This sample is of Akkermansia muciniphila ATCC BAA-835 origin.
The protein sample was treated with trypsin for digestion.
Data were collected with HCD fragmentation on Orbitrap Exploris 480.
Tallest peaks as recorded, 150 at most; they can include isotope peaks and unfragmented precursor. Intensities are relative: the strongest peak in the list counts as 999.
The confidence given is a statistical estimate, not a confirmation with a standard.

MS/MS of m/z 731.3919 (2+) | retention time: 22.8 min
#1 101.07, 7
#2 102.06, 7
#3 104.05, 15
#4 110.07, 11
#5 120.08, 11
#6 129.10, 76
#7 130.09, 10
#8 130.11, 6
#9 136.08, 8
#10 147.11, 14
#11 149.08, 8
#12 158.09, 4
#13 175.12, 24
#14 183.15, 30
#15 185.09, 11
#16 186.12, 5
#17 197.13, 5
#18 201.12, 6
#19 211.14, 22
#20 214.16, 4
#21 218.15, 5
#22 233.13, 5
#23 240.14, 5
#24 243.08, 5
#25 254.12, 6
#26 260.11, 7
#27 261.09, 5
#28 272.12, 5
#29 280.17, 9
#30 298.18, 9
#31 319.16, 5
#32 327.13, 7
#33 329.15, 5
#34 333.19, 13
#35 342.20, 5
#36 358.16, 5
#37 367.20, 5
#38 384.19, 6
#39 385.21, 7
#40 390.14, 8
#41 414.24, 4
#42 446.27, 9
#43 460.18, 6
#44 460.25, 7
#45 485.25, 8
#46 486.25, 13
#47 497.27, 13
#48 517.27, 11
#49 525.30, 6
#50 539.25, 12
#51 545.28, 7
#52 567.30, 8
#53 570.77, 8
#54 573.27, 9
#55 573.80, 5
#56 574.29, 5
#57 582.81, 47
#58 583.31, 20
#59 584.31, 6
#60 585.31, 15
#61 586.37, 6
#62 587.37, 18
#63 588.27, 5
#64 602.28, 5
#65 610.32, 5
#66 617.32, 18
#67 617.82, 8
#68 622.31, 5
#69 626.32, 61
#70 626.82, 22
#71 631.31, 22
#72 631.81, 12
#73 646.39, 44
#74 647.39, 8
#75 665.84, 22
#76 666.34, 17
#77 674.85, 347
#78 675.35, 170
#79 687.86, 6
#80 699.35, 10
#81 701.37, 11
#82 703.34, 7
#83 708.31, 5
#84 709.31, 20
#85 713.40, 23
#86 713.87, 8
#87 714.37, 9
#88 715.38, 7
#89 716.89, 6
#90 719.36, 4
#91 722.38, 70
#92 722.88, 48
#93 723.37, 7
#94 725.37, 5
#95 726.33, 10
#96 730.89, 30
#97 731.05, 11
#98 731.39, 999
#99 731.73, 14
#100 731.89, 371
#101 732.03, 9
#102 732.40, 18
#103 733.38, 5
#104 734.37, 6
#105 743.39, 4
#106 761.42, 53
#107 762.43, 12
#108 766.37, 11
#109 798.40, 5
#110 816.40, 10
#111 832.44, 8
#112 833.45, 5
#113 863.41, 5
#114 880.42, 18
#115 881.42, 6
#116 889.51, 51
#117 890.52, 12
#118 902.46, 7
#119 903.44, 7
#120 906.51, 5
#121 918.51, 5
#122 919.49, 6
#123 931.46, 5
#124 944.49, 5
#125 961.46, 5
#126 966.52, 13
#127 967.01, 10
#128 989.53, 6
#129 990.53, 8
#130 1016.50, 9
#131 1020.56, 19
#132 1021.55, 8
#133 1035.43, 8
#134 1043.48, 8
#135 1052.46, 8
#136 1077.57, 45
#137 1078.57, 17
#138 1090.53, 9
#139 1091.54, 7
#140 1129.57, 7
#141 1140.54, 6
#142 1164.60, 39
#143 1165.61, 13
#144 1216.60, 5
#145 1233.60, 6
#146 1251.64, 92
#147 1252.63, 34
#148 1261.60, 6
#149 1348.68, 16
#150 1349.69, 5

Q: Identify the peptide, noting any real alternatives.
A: LPSSGMKDSLLSAR
Confidence: 99%
Runners-up: none in contention

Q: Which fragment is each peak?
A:
ion	m/z
M immonium	104.05
y1-NH3	158.09
y1	175.12
a2	183.15
int. PS	185.09
int. SL	201.12
b2	211.14
int. PSS-H2O	254.12
int. PSS	272.12
b3-H2O	280.17
b3	298.18
int. PSSG	329.15
y3	333.19
b4-H2O	367.20
b4	385.21
y4	446.27
int. PSSGM	460.18
a6	545.28
b6	573.27
y11-H2O²⁺	573.80
y11-NH3²⁺	574.29
y11²⁺	582.81
y11²⁺ M+1	583.31
y12-H2O²⁺	617.32
y12-H2O²⁺ M+1	617.82
y12²⁺	626.32
y12²⁺ M+1	626.82
y6	646.39
y6 M+1	647.39
y13-H2O²⁺	665.84
y13-H2O²⁺ M+1	666.34
y13²⁺	674.85
y13²⁺ M+1	675.35
b7	701.37
parent-H2O²⁺	722.38
parent-H2O²⁺ M+1	722.88
parent²⁺	731.39
parent²⁺ M+1	731.89
y7	761.42
b8	816.40
y8	889.51
y8 M+1	890.52
b10	1016.50
y9	1020.56
y10	1077.57
y10 M+1	1078.57
y11	1164.60
y11 M+1	1165.61
y12	1251.64
y12 M+1	1252.63
y13	1348.68
y13 M+1	1349.69

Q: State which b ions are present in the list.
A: b2, b3, b4, b6, b7, b8 and b10.

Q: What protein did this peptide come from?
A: Prepilin-type N-terminal cleavage/methylation domain-containing protein (Amuc_0563, B2UPC3), residues 70 to 83.

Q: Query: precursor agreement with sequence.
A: From the calculated m/z, 731.3901, an error of +2.4 ppm follows.